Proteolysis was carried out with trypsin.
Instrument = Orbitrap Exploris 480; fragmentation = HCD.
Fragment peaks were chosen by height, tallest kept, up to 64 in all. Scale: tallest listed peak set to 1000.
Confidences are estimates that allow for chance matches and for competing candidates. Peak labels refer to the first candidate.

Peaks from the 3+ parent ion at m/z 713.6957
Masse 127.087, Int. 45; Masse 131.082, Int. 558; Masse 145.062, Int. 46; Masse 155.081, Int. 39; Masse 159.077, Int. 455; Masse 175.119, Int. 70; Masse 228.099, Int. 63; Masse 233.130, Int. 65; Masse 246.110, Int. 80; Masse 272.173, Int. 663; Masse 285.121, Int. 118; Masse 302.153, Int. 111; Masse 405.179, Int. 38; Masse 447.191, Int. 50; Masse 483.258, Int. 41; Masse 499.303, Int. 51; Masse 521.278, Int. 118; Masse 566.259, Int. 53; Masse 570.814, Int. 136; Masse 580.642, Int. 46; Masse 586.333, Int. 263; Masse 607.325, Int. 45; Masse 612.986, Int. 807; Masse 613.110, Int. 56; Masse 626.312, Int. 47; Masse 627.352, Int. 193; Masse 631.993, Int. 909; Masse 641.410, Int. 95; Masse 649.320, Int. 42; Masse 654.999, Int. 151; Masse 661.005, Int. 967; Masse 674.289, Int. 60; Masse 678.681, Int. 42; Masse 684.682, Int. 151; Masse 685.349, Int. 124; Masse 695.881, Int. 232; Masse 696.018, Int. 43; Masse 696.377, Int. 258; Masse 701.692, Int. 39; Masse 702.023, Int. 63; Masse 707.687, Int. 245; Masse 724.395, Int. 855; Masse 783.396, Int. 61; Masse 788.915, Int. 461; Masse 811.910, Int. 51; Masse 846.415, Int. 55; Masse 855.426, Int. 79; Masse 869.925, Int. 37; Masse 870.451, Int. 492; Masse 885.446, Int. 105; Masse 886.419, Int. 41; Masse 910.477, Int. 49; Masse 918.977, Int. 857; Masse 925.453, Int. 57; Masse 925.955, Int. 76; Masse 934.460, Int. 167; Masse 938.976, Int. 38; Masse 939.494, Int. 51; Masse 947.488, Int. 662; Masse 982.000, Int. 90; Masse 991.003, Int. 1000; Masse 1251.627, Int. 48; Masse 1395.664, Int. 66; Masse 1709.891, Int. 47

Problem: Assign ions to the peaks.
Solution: 175.119 [y1 +R] | 272.173 [y2 +P] | 586.333 [y5 +GKE] | 885.446 [y8 +PSD] | 521.278 [y9++ +R] | 570.814 [y10++ +V] | 627.352 [y11++ +L] | 695.881 [y12++ +H] | 724.395 [y13++ +G] | 788.915 [y14++ +E] | 870.451 [y15++ +Y] | 918.977 [y16++ +P] | 947.488 [y17++ +G] | 631.993 [y17+++] | 991.003 [y18++ +S] | 661.005 [y18+++] | 684.682 [y19+++ +A] | 159.077 [b2 +SA] | 246.110 [b3 +S] | 869.925 [b17++] | 934.460 [b18++ +E] | 938.976 [y17-NH3++] | 982.000 [y18-H2O++] | 228.099 [b3-H2O] | 285.121 [b4-H2O] | 674.289 [b7-H2O] | 925.453 [b18-H2O++] | 131.082 [a2] | 707.687 [precursor-H2O+++] | 127.087 [internal GP-CO] | 145.062 [internal SG] | 155.081 [internal GP] | 405.179 [internal SGPY] | 447.191 [internal GPYE] | 696.377 [y12++ isotope] | 925.955 [b18-H2O++ isotope]

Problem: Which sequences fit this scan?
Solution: SASGPYEGHLVRPSDGKEPR, near certain